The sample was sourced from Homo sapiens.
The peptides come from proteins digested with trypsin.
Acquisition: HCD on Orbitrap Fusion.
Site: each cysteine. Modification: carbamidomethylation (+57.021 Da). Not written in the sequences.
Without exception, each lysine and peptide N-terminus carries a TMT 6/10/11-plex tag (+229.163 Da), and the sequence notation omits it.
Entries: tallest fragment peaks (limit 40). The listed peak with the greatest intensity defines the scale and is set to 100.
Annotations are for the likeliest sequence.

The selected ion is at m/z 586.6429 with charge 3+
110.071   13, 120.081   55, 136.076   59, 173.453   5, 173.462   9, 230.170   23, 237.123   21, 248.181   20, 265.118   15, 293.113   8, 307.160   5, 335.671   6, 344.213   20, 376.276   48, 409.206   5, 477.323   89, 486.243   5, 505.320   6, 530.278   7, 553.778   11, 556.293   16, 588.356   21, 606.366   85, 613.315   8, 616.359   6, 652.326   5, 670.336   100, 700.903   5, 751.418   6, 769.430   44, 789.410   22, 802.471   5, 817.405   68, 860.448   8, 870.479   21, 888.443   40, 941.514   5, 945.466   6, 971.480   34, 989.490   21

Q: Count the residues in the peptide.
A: The peptide is 12 residues long.

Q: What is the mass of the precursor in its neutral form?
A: Computed: 1756.907 Da. Method: (m/z − 1.00728) × 3.

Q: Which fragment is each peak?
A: 376.276 y1 +K, 477.323 y2 +T, 606.366 y3 +E, 769.430 y4 +Y, 870.479 y5 +T, 941.514 y6 +A, 344.213 b1 +N, 556.293 b3 +PD, 613.315 b4 +G, 670.336 b5 +G, 817.405 b6 +F, 888.443 b7 +A, 989.490 b8 +T, 588.356 y3-H2O, 751.418 y4-H2O, 652.326 b5-H2O, 971.480 b8-H2O, 789.410 a6, 860.448 a7, 237.123 int TY-CO, 265.118 int TY, 293.113 int YE, 120.081 imm. F, 136.076 imm. Y, 230.170 tag ion

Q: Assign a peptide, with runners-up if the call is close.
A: NPDGGFATYETK (prob. 99%)

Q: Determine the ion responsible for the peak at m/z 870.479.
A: The ion y5 gives the peak at m/z 870.479; it corresponds to the last 5 residues (TYETK), charge 1+.